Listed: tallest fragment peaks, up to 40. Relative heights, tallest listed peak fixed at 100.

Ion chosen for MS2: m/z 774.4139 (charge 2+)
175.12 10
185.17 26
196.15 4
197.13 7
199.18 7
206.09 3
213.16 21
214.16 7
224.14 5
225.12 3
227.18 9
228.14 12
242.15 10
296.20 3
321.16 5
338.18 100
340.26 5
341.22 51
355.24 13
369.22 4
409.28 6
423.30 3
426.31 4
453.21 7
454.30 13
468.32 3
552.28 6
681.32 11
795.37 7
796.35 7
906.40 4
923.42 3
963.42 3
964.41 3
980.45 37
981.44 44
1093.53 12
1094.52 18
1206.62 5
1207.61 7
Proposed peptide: IVQLLGQNEVDYR at M+1
Confidence in the match: more likely than not
Observed mass: 1546.813 Da (M+1 peak)
Fragment ions: y1 = 175.12, a2 = 185.17, int LL-CO = 199.18, b2 = 213.16, int QL-CO = 214.16, int LL = 227.18, int VQ = 228.14, int QL = 242.15, y2-NH3 = 321.16, y2 = 338.18, b3 = 341.22, int QLL = 355.24, a4 = 426.31, y3 = 453.21, b4 = 454.30, y4 = 552.28, y5 = 681.32, y6 = 795.37, y7-NH3 = 906.40, y7 = 923.42, y8-NH3 = 963.42, y8 = 980.45, y9 = 1093.53, y10 = 1206.62

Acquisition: Taxon: Homo sapiens. The proteins were cleaved with trypsin. Fragmentation method: HCD.